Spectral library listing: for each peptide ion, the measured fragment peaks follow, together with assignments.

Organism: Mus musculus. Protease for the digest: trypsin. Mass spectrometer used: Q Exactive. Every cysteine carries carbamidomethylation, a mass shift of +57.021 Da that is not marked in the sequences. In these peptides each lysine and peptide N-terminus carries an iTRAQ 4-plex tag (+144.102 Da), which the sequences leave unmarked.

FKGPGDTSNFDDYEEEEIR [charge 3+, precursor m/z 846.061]
120.081,"398" = imm(F)
136.076,"279" = imm(Y)
145.108,"430" = whole tag
158.093,"205" = y1-NH3
175.119,"553" = y1
188.151,"201"
201.087,"117"
216.146,"270"
228.182,"97"
241.082,"167"
255.145,"369"
259.092,"223"
271.176,"118" = y2-NH3
272.172,"284"
288.203,"368" = y2
291.215,"194"
301.199,"135"
311.203,"97" = b3 2+
317.193,"147"
330.130,"94"
345.189,"398"
345.730,"104"
388.236,"171" = b5 2+
416.226,"479"
417.246,"107" = y3
419.241,"108"
444.751,"140"
445.752,"999" = b6 2+
487.270,"153" = b7-H2O 2+
496.277,"83" = b7 2+
506.273,"109"
517.274,"130"
530.788,"81" = b8-H2O 2+
539.792,"104" = b8 2+
545.269,"573"
546.289,"259" = y4
564.375,"192" = b2
596.816,"112" = b9 2+
599.329,"114"
616.307,"299"
619.356,"247"
621.397,"82" = b3
633.333,"99"
675.332,"222" = y5
744.362,"239"
746.399,"128"
748.398,"229"
804.372,"182" = y6
815.402,"103"
877.444,"149"
890.498,"190" = b6
944.442,"90"
948.476,"379"
967.437,"419" = y7
1059.511,"111"
1073.483,"122"
1076.539,"267"
1082.463,"265" = y8
1147.575,"623"
1197.489,"193" = y9
1276.615,"335"
1347.652,"313"
1476.692,"252"
1547.735,"447"
Estimated confidence: very strong

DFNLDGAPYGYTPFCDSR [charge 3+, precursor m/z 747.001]
120.081,"82" = imm(F)
136.076,"477" = imm(Y)
145.108,"31" = whole tag
158.092,"45" = y1-NH3
175.119,"127" = y1
188.151,"46"
192.102,"30"
193.097,"82" = int(YG-CO)
217.134,"143"
221.092,"54" = int(YG)
233.129,"574" = int(PY-CO)
237.123,"32" = int(YT-CO)
245.127,"108" = y2-NH3
260.136,"180" = b1
261.124,"208" = int(PY)
262.151,"820" = y2
265.119,"41" = int(YT)
276.065,"37" = int(CD)
291.215,"48"
295.160,"36"
318.145,"348" = int(PYG)
322.140,"49" = int(GYT)
375.185,"31"
377.181,"46" = y3
379.209,"35" = a2
391.168,"117" = y6 2+
405.159,"66" = int(PFC)
407.205,"130" = b2
453.213,"108"
493.253,"96" = a3
520.185,"146" = y4-NH3
521.248,"784" = b3
537.209,"164" = y4
606.338,"189" = a4
634.333,"404" = b4
651.360,"54"
667.250,"31" = y5-NH3
684.277,"201" = y5
721.298,"41"
731.348,"41" = b5-H2O
749.359,"450" = b5
764.305,"121" = y6-NH3
781.330,"999" = y6
788.371,"30" = b6-H2O
789.356,"56" = b6-NH3
805.382,"40"
806.381,"882" = b6
831.412,"46"
832.405,"33"
838.352,"116"
849.423,"174" = a7
859.408,"78" = b7-H2O
860.396,"53" = b7-NH3
864.367,"30" = y7-H2O
876.418,"36"
877.418,"679" = b7
882.378,"255" = y7
1027.430,"29" = y8-H2O
1045.442,"130" = y8
1084.451,"64" = y9-H2O
1102.462,"418" = y9
1247.513,"31" = y10-H2O
1265.527,"167" = y10
1362.580,"86" = y11
Estimated confidence: very strong

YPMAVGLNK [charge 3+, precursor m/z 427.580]
104.053,"50" = imm(M)
110.071,"290"
120.081,"277"
136.076,"140" = imm(Y)
143.118,"333" = int(AV-CO)
145.108,"602" = whole tag
145.114,"90"
158.092,"64"
163.119,"141"
171.113,"59" = int(AV)
175.119,"286"
183.077,"87"
201.106,"68" = int(PM-CO)
216.134,"54"
228.182,"140"
229.100,"111" = int(PM)
230.198,"81"
232.141,"117"
238.154,"67"
240.098,"468"
258.108,"252"
258.193,"229"
266.670,"85"
278.148,"88"
280.178,"128" = a1
287.219,"59"
291.215,"827" = y1
300.137,"114" = int(PMA)
301.199,"142"
308.173,"660" = b1
315.214,"154"
317.158,"159"
340.147,"114"
345.225,"106"
348.236,"92"
357.262,"144"
360.236,"50"
370.220,"52"
371.204,"52"
378.247,"280"
386.253,"83"
388.231,"389" = y2-NH3
403.253,"60"
404.207,"63"
405.258,"999" = y2
414.247,"321"
416.225,"128"
432.258,"216"
455.273,"142"
473.284,"129"
475.300,"288"
492.290,"81"
508.270,"128" = a3
518.342,"122" = y3
533.319,"56"
536.266,"692" = b3
551.331,"118"
561.316,"211"
568.357,"57"
575.363,"434" = y4
579.322,"179"
607.304,"567" = b4
709.388,"90"
763.393,"53" = b6
Estimated confidence: very strong

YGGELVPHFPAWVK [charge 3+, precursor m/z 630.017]
110.071,"257" = imm(H)
120.081,"348" = imm(F)
125.071,"90"
136.076,"117" = imm(Y)
141.102,"226"
145.108,"282" = whole tag
159.092,"260" = imm(W)
169.097,"405"
175.119,"337"
207.124,"335"
226.119,"120"
235.119,"385"
256.144,"235"
258.194,"110"
279.164,"83"
284.139,"225"
287.677,"99"
291.215,"999" = y1
295.176,"101"
298.140,"295"
323.171,"373"
343.194,"82"
355.177,"138" = int(PAW)
363.215,"375"
371.171,"115"
387.236,"103"
390.283,"656" = y2
392.263,"134"
460.270,"267"
499.266,"82" = b8 2+
501.280,"116"
520.230,"251"
528.327,"153"
534.305,"168"
537.353,"240"
551.259,"503" = b4
564.315,"103"
574.349,"92"
576.363,"240" = y3
614.363,"91"
620.305,"133"
624.385,"599"
635.258,"152"
636.348,"102" = a5
641.412,"102"
647.398,"216" = y4
657.386,"121"
664.343,"929" = b5
685.380,"539"
715.376,"108"
744.454,"600" = y5
762.415,"139"
763.412,"850" = b6
766.297,"168"
781.395,"96"
810.465,"197"
829.420,"87"
849.334,"101"
877.443,"305"
891.522,"134" = y6
907.518,"420"
946.528,"177"
1027.527,"88"
1114.561,"290"
Estimated confidence: very strong